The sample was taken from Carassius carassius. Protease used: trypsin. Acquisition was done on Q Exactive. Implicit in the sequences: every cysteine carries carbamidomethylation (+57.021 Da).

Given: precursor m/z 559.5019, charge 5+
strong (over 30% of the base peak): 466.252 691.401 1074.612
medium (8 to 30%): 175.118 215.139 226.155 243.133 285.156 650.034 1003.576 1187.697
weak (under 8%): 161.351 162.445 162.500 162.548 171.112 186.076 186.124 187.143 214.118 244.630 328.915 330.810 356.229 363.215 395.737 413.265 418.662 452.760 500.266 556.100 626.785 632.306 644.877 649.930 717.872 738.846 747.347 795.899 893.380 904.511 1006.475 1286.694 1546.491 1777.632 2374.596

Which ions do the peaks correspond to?
175.118 is y1 +R; 466.252 is y4 +PGH; 691.401 is y6 +PK; 395.737 is y7^2+ +V; 904.511 is y8 +N; 452.760 is y8^2+; 1003.576 is y9 +V; 1074.612 is y10 +A; 1187.697 is y11 +L; 644.877 is y12^2+ +T; 243.133 is b2 +LE; 500.266 is b4 +EK; 893.380 is b7 +YDD; 1006.475 is b8 +L; 632.306 is b10^2+ +KE; 215.139 is a2; 556.100 is p-NH3^5+; 171.112 is internal AV; 186.124 is internal VN-CO; 214.118 is internal VN; 226.155 is internal PK; 285.156 is internal AVN

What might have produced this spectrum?
LEEKYDDLKEEITLAVNVPKPGHR (99%)

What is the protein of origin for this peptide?
Unconventional myosin-Va (LOC113061820, A0A6P6LTF3, Carassius auratus), residues 1087 to 1110.

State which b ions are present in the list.
b2, b4, b7, b8 and b10.